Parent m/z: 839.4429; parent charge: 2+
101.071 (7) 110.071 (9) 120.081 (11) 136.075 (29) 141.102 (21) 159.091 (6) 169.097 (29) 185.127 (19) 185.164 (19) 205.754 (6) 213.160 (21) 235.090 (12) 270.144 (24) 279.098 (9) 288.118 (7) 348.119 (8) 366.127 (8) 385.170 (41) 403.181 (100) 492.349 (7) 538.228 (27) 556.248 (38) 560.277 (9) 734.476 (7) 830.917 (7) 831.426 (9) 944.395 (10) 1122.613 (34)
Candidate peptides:
1) IVLR(+10.01)LEC(+57.02)VEPNC(+57.02)R(+10.01) [uncertain, 50%]
What each peak is:
101.071 (7) [n/a] 110.071 (9) [n/a] 120.081 (11) [n/a] 136.075 (29) [n/a] 141.102 (21) [n/a] 159.091 (6) [n/a] 169.097 (29) [n/a] 185.127 (19) [y1] 185.164 (19) [a2] 205.754 (6) [n/a] 213.160 (21) [b2] 235.090 (12) [n/a] 270.144 (24) [n/a] 279.098 (9) [n/a] 288.118 (7) [n/a] 348.119 (8) [n/a] 366.127 (8) [n/a] 385.170 (41) [n/a] 403.181 (100) [n/a] 492.349 (7) [b4] 538.228 (27) [n/a] 556.248 (38) [y4] 560.277 (9) [n/a] 734.476 (7) [b6] 830.917 (7) [precursor-NH3(2+)] 831.426 (9) [precursor-NH3(2+)+i] 944.395 (10) [y7] 1122.613 (34) [b9]

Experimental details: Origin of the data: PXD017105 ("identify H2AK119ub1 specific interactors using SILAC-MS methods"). Taxon: Homo sapiens. Protease for the digest: trypsin. The measurements used Q Exactive as the mass spectrometer and HCD for fragmentation.